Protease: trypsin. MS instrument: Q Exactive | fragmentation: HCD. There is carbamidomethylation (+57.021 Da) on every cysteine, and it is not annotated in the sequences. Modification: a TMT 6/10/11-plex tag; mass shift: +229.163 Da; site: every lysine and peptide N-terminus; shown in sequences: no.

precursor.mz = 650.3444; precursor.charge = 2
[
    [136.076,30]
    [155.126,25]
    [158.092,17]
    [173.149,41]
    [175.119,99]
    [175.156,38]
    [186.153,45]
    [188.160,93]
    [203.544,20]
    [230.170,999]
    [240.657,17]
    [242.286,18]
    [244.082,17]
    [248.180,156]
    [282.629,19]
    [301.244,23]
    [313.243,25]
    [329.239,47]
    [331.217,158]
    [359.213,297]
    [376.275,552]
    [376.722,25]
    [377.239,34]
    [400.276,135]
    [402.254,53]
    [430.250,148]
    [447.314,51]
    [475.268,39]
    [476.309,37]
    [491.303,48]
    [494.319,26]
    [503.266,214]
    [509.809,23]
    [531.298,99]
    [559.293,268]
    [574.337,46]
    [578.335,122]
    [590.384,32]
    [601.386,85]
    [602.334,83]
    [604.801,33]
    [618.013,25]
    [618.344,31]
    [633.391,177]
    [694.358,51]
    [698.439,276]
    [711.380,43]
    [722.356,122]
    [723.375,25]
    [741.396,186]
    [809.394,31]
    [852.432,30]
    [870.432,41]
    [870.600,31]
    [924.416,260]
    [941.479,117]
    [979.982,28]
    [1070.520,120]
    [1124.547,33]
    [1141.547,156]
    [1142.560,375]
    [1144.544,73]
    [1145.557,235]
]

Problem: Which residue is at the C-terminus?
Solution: Lysine (K).

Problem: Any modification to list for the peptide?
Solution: No, there is none to report.

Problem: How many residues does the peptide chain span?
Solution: 7 amino acid residues.

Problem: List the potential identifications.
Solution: EAEYSDK 0.99

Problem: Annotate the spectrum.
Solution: 376.275 = y(1), 491.303 = y(2), 578.335 = y(3), 741.396 = y(4), 941.479 = y(6), 359.213 = b(1), 430.250 = b(2), 559.293 = b(3), 722.356 = b(4), 809.394 = b(5), 924.416 = b(6), 852.432 = y(5)-18, 331.217 = a(1), 402.254 = a(2), 531.298 = a(3), 694.358 = a(4), 136.076 = imm(Y), 230.170 = cleaved tag

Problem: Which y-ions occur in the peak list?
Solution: y1, y2, y3, y4 and y6.